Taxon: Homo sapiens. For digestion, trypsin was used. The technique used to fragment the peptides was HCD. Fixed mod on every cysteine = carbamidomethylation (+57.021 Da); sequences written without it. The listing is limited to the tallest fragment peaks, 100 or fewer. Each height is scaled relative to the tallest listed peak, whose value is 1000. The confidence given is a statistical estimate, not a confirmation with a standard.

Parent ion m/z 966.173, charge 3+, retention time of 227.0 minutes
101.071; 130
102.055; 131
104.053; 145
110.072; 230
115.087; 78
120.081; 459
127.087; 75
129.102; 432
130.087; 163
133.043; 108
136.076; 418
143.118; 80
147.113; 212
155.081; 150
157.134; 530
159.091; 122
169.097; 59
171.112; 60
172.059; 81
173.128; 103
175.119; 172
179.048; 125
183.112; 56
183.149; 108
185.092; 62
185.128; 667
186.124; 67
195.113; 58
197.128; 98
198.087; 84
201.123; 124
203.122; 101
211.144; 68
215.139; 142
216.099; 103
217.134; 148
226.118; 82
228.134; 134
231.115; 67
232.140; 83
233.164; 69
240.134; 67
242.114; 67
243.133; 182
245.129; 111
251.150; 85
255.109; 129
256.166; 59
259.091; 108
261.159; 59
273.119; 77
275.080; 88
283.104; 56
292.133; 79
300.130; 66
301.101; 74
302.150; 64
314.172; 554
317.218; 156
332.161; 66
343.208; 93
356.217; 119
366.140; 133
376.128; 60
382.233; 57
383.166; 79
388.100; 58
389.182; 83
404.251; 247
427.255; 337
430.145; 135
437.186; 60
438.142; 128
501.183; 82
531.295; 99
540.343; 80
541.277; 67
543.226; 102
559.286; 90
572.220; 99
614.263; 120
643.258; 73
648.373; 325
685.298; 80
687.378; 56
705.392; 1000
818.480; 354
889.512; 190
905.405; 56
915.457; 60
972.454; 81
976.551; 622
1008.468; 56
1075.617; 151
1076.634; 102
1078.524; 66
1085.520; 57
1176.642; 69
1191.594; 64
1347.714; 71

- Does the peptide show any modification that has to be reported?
  Modifications to report: none.

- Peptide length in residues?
  It has 27 residues.

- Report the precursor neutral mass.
  The m/z less the proton mass (1.00728), all multiplied by 3, is 2895.497 Da.

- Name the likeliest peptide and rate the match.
  ALELLTNCYIMVQGNTVSAIGPFSGLK - confident

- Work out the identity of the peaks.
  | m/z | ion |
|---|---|
| 147.113 | y1 |
| 317.218 | y3 |
| 404.251 | y4 |
| 648.373 | y6 |
| 705.392 | y7 |
| 818.480 | y8 |
| 889.512 | y9 |
| 976.551 | y10 |
| 1075.617 | y11 |
| 1347.714 | y14 |
| 185.128 | b2 |
| 314.172 | b3 |
| 427.255 | b4 |
| 540.343 | b5 |
| 915.457 | b8 |
| 1078.524 | b9 |
| 1191.594 | b10 |
| 129.102 | y1-H2O |
| 130.087 | y1-NH3 |
| 687.378 | y7-H2O |
| 157.134 | a2 |
| 127.087 | int GP-CO |
| 143.118 | int IG-CO |
| 155.081 | int GP |
| 171.112 | int IG |
| 173.128 | int TV-CO |
| 183.112 | int TV-H2O |
| 197.128 | int LT-H2O |
| 198.087 | int TN-H2O |
| 201.123 | int TV |
| 203.122 | int MV-CO |
| 215.139 | int LT |
| 216.099 | int TN |
| 217.134 | int PF-CO |
| 228.134 | int VQ |
| 231.115 | int MV |
| 243.133 | int LE |
| 245.129 | int PF |
| 255.109 | int GNT-H2O |
| 273.119 | int GNT |
| 275.080 | int NC |
| 300.130 | int QGN |
| 302.150 | int GPF |
| 332.161 | int PFS |
| 356.217 | int LEL |
| 376.128 | int TNC |
| 389.182 | int GPFS |
| 437.186 | int CYI |
| 438.142 | int NCY |
| 101.071 | immonium Q |
| 102.055 | immonium E |
| 104.053 | immonium M |
| 120.081 | immonium F |
| 133.043 | immonium C(cam) |
| 136.076 | immonium Y |

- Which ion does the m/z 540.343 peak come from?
  The annotation at m/z 540.343 is b5, which stands for the first 5 residues (ALELL), charge 1+.

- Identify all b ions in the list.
  b2, b3, b4, b5, b8, b9 and b10.